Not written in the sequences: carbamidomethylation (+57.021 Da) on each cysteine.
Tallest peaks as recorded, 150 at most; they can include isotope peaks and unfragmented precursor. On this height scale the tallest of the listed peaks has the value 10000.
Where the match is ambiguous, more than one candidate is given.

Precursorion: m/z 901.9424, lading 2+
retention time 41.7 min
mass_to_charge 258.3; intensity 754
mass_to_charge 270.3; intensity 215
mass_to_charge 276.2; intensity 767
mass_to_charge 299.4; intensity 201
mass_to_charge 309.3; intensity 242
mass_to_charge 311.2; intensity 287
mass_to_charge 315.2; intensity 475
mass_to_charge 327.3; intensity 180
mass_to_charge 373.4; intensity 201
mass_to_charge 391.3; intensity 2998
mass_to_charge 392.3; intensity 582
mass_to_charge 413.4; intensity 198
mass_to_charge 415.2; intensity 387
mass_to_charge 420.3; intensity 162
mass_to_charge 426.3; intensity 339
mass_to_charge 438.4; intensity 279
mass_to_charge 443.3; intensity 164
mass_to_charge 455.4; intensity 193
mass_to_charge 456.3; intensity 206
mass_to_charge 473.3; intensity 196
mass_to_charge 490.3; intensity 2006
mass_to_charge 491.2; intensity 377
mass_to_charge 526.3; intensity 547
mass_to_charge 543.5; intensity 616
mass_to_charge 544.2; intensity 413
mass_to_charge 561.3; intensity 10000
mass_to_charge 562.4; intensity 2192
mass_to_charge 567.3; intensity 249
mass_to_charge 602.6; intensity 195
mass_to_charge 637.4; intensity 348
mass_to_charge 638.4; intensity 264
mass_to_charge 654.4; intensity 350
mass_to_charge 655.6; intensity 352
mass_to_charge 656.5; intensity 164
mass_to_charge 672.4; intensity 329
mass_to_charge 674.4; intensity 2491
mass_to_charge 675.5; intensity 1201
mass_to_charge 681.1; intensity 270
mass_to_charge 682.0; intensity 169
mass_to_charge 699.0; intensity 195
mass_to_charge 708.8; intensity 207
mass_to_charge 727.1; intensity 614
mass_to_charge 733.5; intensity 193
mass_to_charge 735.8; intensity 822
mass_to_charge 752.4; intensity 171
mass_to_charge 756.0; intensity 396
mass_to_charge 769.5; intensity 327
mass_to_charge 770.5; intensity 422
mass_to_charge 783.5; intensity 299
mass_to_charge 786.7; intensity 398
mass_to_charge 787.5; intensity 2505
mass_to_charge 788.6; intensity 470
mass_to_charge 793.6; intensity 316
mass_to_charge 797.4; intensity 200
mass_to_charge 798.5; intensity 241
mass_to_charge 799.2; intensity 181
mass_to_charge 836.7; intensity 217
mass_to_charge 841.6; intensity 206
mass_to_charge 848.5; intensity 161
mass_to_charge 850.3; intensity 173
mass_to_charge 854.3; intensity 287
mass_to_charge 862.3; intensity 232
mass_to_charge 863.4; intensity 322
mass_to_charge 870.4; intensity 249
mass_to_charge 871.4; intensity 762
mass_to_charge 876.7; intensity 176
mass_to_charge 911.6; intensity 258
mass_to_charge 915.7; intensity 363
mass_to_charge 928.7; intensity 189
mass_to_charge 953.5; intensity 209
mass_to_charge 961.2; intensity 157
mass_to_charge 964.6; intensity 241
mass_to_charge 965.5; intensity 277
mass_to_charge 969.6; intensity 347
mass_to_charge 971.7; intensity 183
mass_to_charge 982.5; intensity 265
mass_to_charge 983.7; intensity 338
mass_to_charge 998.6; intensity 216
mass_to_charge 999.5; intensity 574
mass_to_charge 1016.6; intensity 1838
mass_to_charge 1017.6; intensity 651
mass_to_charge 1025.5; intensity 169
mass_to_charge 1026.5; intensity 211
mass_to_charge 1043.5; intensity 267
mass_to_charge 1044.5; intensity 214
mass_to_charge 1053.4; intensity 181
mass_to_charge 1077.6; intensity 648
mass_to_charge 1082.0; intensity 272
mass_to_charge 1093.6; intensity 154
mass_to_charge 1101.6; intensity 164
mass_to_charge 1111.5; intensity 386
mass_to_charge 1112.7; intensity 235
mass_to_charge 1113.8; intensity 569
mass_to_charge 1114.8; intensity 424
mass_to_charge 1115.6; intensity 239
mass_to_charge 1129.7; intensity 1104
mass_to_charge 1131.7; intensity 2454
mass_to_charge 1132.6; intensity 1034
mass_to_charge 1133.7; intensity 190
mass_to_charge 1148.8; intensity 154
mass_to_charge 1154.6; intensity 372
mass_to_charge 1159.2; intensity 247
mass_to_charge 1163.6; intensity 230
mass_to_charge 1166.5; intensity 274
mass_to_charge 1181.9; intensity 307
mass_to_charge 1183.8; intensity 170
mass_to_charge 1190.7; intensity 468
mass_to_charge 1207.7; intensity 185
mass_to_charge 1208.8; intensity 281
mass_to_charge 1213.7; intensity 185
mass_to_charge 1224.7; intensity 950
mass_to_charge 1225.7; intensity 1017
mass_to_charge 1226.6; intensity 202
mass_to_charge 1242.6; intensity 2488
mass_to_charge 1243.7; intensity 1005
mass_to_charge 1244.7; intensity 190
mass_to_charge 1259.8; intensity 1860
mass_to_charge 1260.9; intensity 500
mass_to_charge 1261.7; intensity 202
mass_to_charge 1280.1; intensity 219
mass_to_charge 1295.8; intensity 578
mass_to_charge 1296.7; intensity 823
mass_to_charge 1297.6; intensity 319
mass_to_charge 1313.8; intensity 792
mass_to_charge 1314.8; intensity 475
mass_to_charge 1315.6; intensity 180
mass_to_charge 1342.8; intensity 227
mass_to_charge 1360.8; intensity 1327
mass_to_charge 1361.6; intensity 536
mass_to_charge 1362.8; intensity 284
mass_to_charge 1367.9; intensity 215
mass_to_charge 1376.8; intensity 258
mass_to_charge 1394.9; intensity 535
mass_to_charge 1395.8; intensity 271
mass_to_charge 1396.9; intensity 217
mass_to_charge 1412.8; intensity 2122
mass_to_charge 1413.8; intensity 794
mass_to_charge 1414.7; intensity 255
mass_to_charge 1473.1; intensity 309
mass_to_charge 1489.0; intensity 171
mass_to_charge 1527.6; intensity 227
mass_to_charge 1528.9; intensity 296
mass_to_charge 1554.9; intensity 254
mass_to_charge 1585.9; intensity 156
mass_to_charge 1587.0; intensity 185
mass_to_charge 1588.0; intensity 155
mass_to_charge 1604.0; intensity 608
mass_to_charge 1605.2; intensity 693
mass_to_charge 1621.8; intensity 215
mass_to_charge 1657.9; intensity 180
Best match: AQDQTQDTQLIAVDEK
Certainty: 0.99
Mods: none; Elemental formula: C74H123N21O31; Precursor mass error: +0.5 ppm; Bonds covered: 11 of 15; Observed mass: 1801.870 Da; Peptide ends: one end was not made by the enzyme; Residues the ladder does not order: A1-D3, Q9-L10, E15-K16
Identified fragments: y5 (561.3), y3 (391.3), y7 or b7 (787.5), y6 (674.4), b11 (1242.6), y10 (1131.7), y5 M+1 (562.4), b13 (1412.8), y4 (490.3), y11 (1259.8), y9 (1016.6), y12 (1360.8), y6 M+1 (675.5), b10 (1129.7), y10 M+1 (1132.6), b11-NH3 (1225.7), b11 M+1 (1243.7), b11-H2O (1224.7), b12-NH3 (1296.7), b13 M+1 (1413.8), b12 (1313.8), y2 (276.2), b8-NH3 (871.4), y2-H2O (258.3), y9 M+1 (1017.6), y3 M+1 (392.3), b12-H2O (1295.8), b5-H2O (526.3), y12 M+1 (1361.6), y11 M+1 (1260.9), b3 (315.2), b12 M+1 (1314.8), a4 (415.2), b10-H2O (1111.5), y4 M+1 (491.2), y8 (915.7), b6-H2O (654.4), b4-NH3 (426.3), b6 (672.4), y7-H2O (769.5), b12-NH3 M+1 (1297.6), b8-H2O (870.4), y12-H2O (1342.8), b11-NH3 M+1 (1226.6)

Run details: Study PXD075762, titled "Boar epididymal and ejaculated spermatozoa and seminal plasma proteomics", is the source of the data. In terms of species, the sample is from Sus scrofa domesticus. Conditions of this sample: strain: Pietrain; material: epididymal spermatozoa; health: mature fertile; fraction: gel band 15; extract: SDS extraction, SDS-PAGE in-gel tryptic digest. The enzyme used for digestion was trypsin. For these measurements the instrument was LTQ Orbitrap Velos and fragmentation was done by CID. Fragment tolerance: 0.5 m/z.